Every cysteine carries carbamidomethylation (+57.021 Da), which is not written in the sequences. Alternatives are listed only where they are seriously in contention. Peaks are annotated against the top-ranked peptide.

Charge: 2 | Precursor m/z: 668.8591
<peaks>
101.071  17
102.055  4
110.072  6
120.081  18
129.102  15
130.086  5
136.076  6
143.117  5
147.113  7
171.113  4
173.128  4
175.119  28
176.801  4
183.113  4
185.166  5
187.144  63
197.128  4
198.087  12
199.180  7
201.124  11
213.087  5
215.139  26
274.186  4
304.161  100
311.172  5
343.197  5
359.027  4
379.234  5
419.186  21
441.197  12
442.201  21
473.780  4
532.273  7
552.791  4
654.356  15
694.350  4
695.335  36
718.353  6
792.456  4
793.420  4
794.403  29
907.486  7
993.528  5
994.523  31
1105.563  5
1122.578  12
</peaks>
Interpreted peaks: {"y1": 175.119, "y2": 304.161, "y3": 419.186, "y4": 532.273, "y5": 695.335, "y6": 794.403, "y7": 907.486, "y8": 994.523, "y9": 1122.578, "b2": 215.139, "b3": 343.197, "y9-H2O²⁺": 552.791, "b2-H2O": 197.128, "a2": 187.144, "internal SL-CO": 173.128, "internal SL-H2O": 183.113, "internal SL": 201.124, "imm. Q": 101.071, "imm. E": 102.055, "imm. Y": 136.076}
Best candidate: TLQSLVYIN[+0.9840]ER
Estimated probability: 0.99
Molecular formula: C59H97N15O20
Precursor error: +0.2 ppm
Share of listed intensity explained: 69%
Backbone bonds with an ion: 9 of 10
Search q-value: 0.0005
From protein: Calsyntenin-2 (CLSTN2, A0A2B4S5H8)
Position in protein: 654-664

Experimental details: Proteins were digested with trypsin. Instrument of acquisition: Q Exactive HF.